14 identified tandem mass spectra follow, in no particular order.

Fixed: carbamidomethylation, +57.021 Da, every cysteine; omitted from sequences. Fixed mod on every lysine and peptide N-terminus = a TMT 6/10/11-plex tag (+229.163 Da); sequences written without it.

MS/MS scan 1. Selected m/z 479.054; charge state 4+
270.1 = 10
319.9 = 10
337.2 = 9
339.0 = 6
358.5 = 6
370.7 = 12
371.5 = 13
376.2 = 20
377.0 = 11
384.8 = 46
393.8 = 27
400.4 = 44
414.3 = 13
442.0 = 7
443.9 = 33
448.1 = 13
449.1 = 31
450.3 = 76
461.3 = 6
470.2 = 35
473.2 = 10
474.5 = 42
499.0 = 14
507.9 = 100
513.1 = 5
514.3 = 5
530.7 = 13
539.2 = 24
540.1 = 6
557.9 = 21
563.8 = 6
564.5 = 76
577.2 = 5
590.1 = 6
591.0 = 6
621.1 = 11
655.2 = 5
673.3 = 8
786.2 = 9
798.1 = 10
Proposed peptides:
  ATGLTILQSGIRPK (confident)
Modified residues: only the fixed ones | Monoisotopic mass: 1912.1875 Da | Intensity explained: 59% | Organism: Mus musculus | Neutral mass: 1912.187 Da | Stretches of unproven order: A1-L4, G10-R12
Matched peaks: 339.0 (y7+++), 376.2 (y1), 377.0 (y8+++), 400.4 (y5++), 443.9 (y6++), 448.1 (y10+++), 450.3 (b7++), 473.2 (y2), 474.5 (p-H2O++++), 507.9 (y7++), 557.9 (b9++), 564.5 (y8++), 621.1 (y9++), 673.3 (b5), 798.1 (y13-H2O++)

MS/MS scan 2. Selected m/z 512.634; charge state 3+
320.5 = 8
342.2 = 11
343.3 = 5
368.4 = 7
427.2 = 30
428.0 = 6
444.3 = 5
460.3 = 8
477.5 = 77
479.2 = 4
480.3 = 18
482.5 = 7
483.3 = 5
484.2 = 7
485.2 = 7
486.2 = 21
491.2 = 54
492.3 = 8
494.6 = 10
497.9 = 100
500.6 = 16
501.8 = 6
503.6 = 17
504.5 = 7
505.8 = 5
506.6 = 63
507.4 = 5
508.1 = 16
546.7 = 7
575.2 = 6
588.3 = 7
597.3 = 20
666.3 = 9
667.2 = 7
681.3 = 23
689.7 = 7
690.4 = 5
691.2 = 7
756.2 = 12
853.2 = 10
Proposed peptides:
  RPVTPPSQTPAR (confident)
Modified residues: only the fixed ones | Monoisotopic mass: 1534.8783 Da | Intensity explained: 40% | Organism: Mus musculus | Neutral mass: 1534.880 Da | Stretches of unproven order: R1-V3, P6-Q8, P10-A11
Matched peaks: 342.2 (b4++), 427.2 (y8++), 444.3 (y4), 477.5 (y9++), 506.6 (p-H2O+++), 597.3 (b9++), 666.3 (b4-NH3), 681.3 (b11++), 756.2 (y7), 853.2 (y8)

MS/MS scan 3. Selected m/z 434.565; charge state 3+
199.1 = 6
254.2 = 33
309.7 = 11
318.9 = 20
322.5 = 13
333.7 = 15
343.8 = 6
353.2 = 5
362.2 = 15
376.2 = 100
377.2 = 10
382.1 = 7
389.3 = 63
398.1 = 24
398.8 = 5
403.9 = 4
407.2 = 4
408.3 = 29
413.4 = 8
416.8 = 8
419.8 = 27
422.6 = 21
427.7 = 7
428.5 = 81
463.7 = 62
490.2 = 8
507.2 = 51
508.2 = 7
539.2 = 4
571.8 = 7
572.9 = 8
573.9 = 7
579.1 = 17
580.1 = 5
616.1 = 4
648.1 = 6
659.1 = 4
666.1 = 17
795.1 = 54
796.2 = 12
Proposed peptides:
  DAYSEMK (probable)
Modified residues: only the fixed ones | Monoisotopic mass: 1300.6739 Da | Intensity explained: 74% | Organism: Mus musculus | Neutral mass: 1300.673 Da | Stretches of unproven order: D1-Y3
Matched peaks: 254.2 (y2++), 333.7 (b4++), 353.2 (y4-H2O++), 362.2 (y4++), 376.2 (y1), 377.2 (y1 isotope), 389.3 (b5-H2O++), 398.1 (b5++ or b2-H2O), 428.5 (p-H2O+++), 463.7 (b6++), 490.2 (y2-NH3), 507.2 (y2), 508.2 (y2 isotope), 579.1 (b3), 580.1 (b3 isotope), 648.1 (b4-H2O), 666.1 (b4), 795.1 (b5), 796.2 (b5 isotope)

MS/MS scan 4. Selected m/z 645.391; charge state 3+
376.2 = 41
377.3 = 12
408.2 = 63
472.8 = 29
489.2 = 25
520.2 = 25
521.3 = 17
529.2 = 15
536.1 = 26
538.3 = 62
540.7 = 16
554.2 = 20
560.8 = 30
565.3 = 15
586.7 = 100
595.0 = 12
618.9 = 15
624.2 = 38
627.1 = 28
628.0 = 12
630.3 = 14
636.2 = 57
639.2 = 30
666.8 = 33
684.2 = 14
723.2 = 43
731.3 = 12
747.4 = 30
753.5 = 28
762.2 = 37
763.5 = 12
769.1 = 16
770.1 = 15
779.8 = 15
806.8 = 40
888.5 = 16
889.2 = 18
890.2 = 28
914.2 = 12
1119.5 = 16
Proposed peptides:
  KLDELDCLIK (confident)
Modified residues: only the fixed ones | Monoisotopic mass: 1933.1527 Da | Intensity explained: 44% | Organism: Mus musculus | Neutral mass: 1933.151 Da | Stretches of unproven order: K1-D3
Matched peaks: 376.2 (y1), 377.3 (y1 isotope), 408.2 (b3++), 472.8 (b4++), 489.2 (y2), 520.2 (b5-H2O++), 529.2 (b5++), 586.7 (b6++), 639.2 (p-H2O+++), 666.8 (b7++), 723.2 (b8++), 762.2 (y4), 779.8 (b9++), 1119.5 (y7)

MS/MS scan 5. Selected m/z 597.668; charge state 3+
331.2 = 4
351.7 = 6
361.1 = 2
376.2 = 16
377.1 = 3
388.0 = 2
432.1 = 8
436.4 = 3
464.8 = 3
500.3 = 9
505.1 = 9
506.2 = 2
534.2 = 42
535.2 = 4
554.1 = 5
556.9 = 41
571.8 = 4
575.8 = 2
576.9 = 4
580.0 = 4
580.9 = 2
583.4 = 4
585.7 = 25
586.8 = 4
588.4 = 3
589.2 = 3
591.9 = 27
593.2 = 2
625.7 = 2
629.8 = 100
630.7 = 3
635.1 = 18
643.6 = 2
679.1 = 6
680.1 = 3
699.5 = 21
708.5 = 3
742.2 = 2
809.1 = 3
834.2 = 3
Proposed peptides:
  AAELQEQLSSEK (probable)
Modified residues: only the fixed ones | Monoisotopic mass: 1789.9827 Da | Intensity explained: 33% | Organism: Mus musculus | Neutral mass: 1789.982 Da | Stretches of unproven order: A1-L4, E6-Q7
Matched peaks: 376.2 (y1), 377.1 (y1 isotope), 500.3 (b7++), 505.1 (y2), 506.2 (y2 isotope), 556.9 (b8++), 589.2 (y8++), 635.1 (b10-H2O++ or b10-NH3++), 679.1 (y4), 680.1 (y4 isotope), 699.5 (b11-H2O++), 742.2 (b5)

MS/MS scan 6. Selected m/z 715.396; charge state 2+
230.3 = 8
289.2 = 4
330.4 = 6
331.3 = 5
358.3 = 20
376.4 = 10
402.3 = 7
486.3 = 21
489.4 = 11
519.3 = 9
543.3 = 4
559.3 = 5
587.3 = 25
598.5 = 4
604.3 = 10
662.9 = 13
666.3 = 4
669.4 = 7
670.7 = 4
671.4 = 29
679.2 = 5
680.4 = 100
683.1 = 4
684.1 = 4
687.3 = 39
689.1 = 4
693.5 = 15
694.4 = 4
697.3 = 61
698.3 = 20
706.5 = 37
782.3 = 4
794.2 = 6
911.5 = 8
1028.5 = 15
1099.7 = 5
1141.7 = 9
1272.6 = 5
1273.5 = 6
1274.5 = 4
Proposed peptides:
  TAPVALETENR (confident)
Modified residues: only the fixed ones | Monoisotopic mass: 1428.7775 Da | Intensity explained: 18% | Organism: Mus musculus | Neutral mass: 1428.777 Da | Stretches of unproven order: T1-A2, P3-V4, L6-E7, T8-E9, N10-R11
Matched peaks: 289.2 (y2), 402.3 (b2), 519.3 (y4), 598.5 (b4), 669.4 (b5), 706.5 (p-H2O++), 911.5 (b7), 1028.5 (y9), 1141.7 (b9)

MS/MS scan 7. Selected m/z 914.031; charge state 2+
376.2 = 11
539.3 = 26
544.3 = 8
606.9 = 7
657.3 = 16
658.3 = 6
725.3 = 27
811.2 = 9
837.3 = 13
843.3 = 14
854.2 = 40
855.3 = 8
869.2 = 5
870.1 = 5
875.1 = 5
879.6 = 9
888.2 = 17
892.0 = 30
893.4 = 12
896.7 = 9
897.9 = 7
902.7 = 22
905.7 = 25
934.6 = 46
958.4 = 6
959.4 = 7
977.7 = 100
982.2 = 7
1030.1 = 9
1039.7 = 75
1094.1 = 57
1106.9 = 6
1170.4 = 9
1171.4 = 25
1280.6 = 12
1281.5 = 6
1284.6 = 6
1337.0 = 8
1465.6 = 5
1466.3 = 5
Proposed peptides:
  NSLLPDIVAVVQSSR (probable)
Modified residues: only the fixed ones | Monoisotopic mass: 1826.0465 Da | Intensity explained: 5% | Organism: Mus musculus | Neutral mass: 1826.047 Da | Stretches of unproven order: N1-L3, P5-D6, I7-R15
Matched peaks: 544.3 (b3), 657.3 (b4 or y6-H2O), 958.4 (y9), 1170.4 (y11)

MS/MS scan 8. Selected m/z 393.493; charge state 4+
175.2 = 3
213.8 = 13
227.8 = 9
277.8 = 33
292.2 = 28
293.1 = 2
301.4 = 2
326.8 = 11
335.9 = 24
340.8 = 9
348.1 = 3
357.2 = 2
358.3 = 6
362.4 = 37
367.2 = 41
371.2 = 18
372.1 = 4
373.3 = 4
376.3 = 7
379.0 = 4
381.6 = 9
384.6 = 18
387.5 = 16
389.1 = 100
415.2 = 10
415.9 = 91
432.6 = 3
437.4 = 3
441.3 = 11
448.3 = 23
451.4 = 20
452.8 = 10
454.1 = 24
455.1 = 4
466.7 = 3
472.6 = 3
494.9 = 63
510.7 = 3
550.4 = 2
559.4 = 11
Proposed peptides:
  SHESAPKK (confident)
Modified residues: only the fixed ones | Monoisotopic mass: 1569.9447 Da | Intensity explained: 65% | Organism: Mus musculus | Neutral mass: 1569.943 Da | Stretches of unproven order: S1-H2, P6-K7
Matched peaks: 227.8 (b2++), 292.2 (b3++), 326.8 (b4-H2O++), 335.9 (b4++), 362.4 (b5-H2O++), 371.2 (b5++), 376.3 (y1), 389.1 (p-H2O++++), 415.9 (y3++), 451.4 (y4++), 454.1 (b2), 455.1 (b2 isotope), 494.9 (y5++), 559.4 (y6++)

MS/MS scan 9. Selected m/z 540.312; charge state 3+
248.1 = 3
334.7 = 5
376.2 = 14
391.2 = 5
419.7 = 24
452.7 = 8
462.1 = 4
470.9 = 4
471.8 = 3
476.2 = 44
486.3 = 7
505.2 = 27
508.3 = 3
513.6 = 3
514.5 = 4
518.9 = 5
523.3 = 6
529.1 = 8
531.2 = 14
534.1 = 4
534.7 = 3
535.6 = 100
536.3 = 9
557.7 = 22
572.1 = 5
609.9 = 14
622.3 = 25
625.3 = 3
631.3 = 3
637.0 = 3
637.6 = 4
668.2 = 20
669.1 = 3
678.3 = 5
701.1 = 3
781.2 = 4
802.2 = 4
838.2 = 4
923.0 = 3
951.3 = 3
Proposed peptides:
  HTEGAILYEK (probable)
Modified residues: only the fixed ones | Monoisotopic mass: 1617.9132 Da | Intensity explained: 45% | Organism: Mus musculus | Neutral mass: 1617.914 Da | Stretches of unproven order: H1-I6
Matched peaks: 334.7 (y3++), 376.2 (y1), 391.2 (y4++), 419.7 (b6++), 476.2 (b7++), 505.2 (y2), 557.7 (b8++), 622.3 (b9++), 668.2 (y3), 669.1 (y3 isotope), 781.2 (y4), 838.2 (b6)

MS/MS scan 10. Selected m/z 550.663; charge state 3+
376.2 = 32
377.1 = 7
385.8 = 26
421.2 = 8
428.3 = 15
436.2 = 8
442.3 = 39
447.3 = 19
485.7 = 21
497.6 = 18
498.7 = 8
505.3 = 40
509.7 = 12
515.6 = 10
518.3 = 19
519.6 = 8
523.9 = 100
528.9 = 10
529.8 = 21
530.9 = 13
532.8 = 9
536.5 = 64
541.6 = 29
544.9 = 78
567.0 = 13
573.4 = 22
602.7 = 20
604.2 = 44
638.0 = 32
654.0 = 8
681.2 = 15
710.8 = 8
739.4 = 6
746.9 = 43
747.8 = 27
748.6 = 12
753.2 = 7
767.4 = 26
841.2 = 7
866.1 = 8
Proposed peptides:
  RQGAQLYVEK (confident)
Modified residues: only the fixed ones | Monoisotopic mass: 1648.9666 Da | Intensity explained: 49% | Organism: Mus musculus | Neutral mass: 1648.967 Da | Stretches of unproven order: R1-Q5
Matched peaks: 376.2 (y1), 377.1 (y1 isotope), 385.8 (b5++), 442.3 (b6++), 505.3 (y2), 523.9 (b7++), 544.9 (p-H2O+++), 573.4 (b8++), 604.2 (y3), 638.0 (b9++), 767.4 (y4)

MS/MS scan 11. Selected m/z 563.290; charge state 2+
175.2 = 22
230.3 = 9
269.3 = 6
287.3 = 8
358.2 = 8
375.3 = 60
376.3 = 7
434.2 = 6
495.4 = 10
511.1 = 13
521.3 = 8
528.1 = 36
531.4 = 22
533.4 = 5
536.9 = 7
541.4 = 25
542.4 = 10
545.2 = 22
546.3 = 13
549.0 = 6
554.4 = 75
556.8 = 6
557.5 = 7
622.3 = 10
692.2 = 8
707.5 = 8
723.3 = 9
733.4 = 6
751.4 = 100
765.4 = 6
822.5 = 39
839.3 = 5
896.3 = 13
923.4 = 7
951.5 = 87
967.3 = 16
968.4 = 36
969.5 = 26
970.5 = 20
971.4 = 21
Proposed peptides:
  GFSTEAER (confident)
Modified residues: only the fixed ones | Monoisotopic mass: 1124.5665 Da | Intensity explained: 55% | Organism: Mus musculus | Neutral mass: 1124.565 Da | Stretches of unproven order: none
Matched peaks: 175.2 (y1), 287.3 (b1), 358.2 (y3-NH3), 375.3 (y3), 376.3 (y3 isotope), 434.2 (b2), 521.3 (b3), 554.4 (p-H2O++), 622.3 (b4), 733.4 (b5-H2O), 751.4 (b5), 822.5 (b6), 839.3 (y7), 923.4 (a7), 951.5 (b7)

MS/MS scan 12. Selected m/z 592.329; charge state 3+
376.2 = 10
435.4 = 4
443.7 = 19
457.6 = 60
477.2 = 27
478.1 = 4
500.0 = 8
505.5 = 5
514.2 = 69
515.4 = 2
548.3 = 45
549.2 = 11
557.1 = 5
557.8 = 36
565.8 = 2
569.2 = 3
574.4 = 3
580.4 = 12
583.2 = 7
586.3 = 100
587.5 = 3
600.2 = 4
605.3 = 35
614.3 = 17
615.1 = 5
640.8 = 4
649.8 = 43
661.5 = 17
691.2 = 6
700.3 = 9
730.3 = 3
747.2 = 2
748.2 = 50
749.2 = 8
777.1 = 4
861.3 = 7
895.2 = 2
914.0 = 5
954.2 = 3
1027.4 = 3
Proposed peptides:
  CICNHLSLATK (confident)
Modified residues: only the fixed ones | Monoisotopic mass: 1773.9635 Da | Intensity explained: 85% | Organism: Mus musculus | Neutral mass: 1773.965 Da | Stretches of unproven order: C1-N4
Matched peaks: 376.2 (y1), 457.6 (b5++), 477.2 (y2), 478.1 (y2 isotope), 500.0 (y7++), 514.2 (b6++), 548.3 (y3), 549.2 (y3 isotope), 557.8 (b7++), 586.3 (p-H2O+++), 605.3 (b8-H2O++), 614.3 (b8++), 649.8 (b9++), 661.5 (y4), 700.3 (b10++), 730.3 (y5-H2O), 748.2 (y5), 749.2 (y5 isotope), 777.1 (b4), 861.3 (y6), 1027.4 (b6)

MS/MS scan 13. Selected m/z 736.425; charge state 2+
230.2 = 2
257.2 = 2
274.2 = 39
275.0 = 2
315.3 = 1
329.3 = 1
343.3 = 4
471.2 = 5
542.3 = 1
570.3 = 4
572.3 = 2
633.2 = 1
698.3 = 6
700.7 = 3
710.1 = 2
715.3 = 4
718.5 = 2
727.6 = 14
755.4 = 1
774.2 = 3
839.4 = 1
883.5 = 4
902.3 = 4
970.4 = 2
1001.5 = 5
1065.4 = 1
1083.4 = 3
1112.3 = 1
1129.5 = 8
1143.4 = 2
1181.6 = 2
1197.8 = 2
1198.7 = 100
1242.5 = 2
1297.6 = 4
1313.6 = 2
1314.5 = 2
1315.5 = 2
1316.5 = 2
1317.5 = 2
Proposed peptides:
  LQVQGQSIDVR (confident)
Modified residues: only the fixed ones | Monoisotopic mass: 1470.8357 Da | Intensity explained: 82% | Organism: Mus musculus | Neutral mass: 1470.835 Da | Stretches of unproven order: S7-I8
Matched peaks: 274.2 (y2), 343.3 (b1), 471.2 (b2), 570.3 (b3), 698.3 (b4), 727.6 (p-H2O++), 755.4 (b5), 774.2 (y7), 883.5 (b6), 902.3 (y8), 1001.5 (y9), 1083.4 (b8), 1129.5 (y10), 1198.7 (b9), 1297.6 (b10)

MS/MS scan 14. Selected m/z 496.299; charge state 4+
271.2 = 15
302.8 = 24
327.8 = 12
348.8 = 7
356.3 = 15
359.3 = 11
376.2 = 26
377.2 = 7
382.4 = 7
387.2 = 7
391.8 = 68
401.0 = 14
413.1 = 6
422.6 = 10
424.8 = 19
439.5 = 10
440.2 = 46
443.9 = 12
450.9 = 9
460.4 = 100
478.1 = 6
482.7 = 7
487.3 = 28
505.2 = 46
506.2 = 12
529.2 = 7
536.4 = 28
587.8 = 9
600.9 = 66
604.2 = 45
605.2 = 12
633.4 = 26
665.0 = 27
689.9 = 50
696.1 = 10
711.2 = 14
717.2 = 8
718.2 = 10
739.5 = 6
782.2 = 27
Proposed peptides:
  DVPLGAPLCIIVEK (confident)
Modified residues: only the fixed ones | Monoisotopic mass: 1981.1688 Da | Intensity explained: 60% | Organism: Mus musculus | Neutral mass: 1981.167 Da | Stretches of unproven order: D1-V2, P3-L4, L8-I10
Matched peaks: 302.8 (y3++), 376.2 (y1), 377.2 (y1 isotope), 391.8 (b6++), 440.2 (b7++), 443.9 (b2), 505.2 (y2), 506.2 (y2 isotope), 600.9 (y8++), 604.2 (y3), 605.2 (y3 isotope), 633.4 (b10++), 665.0 (y10++), 689.9 (b11++), 711.2 (b5), 717.2 (y4), 739.5 (b12++), 782.2 (b6)

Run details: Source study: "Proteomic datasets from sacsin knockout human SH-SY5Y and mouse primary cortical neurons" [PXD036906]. Sample organism: Mus musculus. Enzyme used for proteolysis: trypsin. Precursor fragmentation: CID. The fragment scans are low resolution (about ±0.5 m/z).